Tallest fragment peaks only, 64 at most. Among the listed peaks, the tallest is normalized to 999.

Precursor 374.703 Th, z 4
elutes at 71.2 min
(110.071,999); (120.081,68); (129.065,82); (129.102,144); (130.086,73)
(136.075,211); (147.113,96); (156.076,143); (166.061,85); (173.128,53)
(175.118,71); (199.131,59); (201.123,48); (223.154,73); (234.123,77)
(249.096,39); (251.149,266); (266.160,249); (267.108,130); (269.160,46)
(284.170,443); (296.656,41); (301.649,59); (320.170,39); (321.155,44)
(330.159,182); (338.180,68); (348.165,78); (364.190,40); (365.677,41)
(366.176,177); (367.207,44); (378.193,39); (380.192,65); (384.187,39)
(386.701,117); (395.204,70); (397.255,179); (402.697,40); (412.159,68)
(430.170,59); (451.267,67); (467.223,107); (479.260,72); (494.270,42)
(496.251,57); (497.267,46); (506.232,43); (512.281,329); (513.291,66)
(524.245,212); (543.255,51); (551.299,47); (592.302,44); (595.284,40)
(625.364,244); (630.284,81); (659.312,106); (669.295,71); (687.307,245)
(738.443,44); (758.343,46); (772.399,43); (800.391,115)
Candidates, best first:
#1 AGSLHEYLLDIHK 99%
Intensity explained: 65%
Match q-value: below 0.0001
From protein: CYP20A (MEDL_27626, A0A8S3RXN7)
Residues: 51-63
Species: Mytilus edulis
Stretches of unproven order: A1-G2, S3-E6
Marked peaks: 147.113 (y1), 284.170 (y2), 397.255 (y3), 199.131 (y3 2+), 512.281 (y4), 625.364 (y5), 738.443 (y6), 129.065 (b2), 595.284 (b6), 758.343 (b7), 129.102 (y1-H2O), 130.086 (y1-NH3), 266.160 (y2-H2O), 494.270 (y4-H2O), 173.128 (internal SL-CO), 201.123 (internal SL), 223.154 (internal LH-CO), 249.096 (internal HE-H2O), 251.149 (internal LH), 267.108 (internal HE), 320.170 (internal SLH-H2O), 338.180 (internal SLH), 366.176 (internal DIH), 380.192 (internal LHE), 395.204 (internal GSLH), 412.159 (internal HEY-H2O), 430.170 (internal HEY), 467.223 (internal SLHE), 479.260 (internal LDIH), 543.255 (internal LHEY), 110.071 (Imm-H), 136.075 (Imm-Y)

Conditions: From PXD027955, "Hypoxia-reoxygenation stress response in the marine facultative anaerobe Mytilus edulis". The biological material was derived from Mytilus edulis. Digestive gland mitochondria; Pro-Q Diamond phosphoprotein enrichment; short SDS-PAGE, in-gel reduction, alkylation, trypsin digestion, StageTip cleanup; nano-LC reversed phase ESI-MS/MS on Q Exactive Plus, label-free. Sample details: material: digestive gland mitochondria; extract: phosphoprotein enrichment; treatment: normoxic control. Peptides were produced with trypsin as the protease.